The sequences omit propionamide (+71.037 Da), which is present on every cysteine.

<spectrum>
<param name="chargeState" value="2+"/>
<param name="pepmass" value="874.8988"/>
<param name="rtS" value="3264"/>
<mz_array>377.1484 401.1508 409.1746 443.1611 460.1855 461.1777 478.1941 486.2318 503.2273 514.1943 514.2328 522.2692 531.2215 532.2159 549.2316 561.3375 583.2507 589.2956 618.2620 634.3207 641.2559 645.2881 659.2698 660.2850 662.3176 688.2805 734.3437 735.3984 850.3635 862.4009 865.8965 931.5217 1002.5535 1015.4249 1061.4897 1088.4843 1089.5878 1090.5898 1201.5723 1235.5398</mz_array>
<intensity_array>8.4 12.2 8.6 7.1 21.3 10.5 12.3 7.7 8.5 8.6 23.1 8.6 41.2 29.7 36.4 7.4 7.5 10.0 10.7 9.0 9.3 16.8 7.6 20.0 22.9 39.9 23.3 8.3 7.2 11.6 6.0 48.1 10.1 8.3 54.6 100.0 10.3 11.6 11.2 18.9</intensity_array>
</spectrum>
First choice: PCELCPTEPDEAFR, probability 0.75 or other, probability 0.25
Explained peaks:
1061.4897,y9
688.2805,b5
734.3437,y6
514.2328,b4
660.2850,a5
1235.5398,y10
401.1508,b3
522.2692,y4
1015.4249,b8

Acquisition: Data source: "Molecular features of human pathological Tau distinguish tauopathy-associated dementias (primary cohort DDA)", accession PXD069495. The specimen is from Homo sapiens. Pathological Tau was isolated from post-mortem brains of people with different tauopathies (Alzheimer disease, familial AD, chronic traumatic encephalopathy, corticobasal degeneration, Pick's disease, progressive supranuclear palsy, dementia with Lewy bodies) and healthy controls to map disease-specific post-translational modifications. This subset holds data-dependent acquisition runs of sarkosyl-insoluble Tau fractions from Alzheimer disease and chronic traumatic encephalopathy cases. Protease for the digest: trypsin. MS used: timsTOF Pro.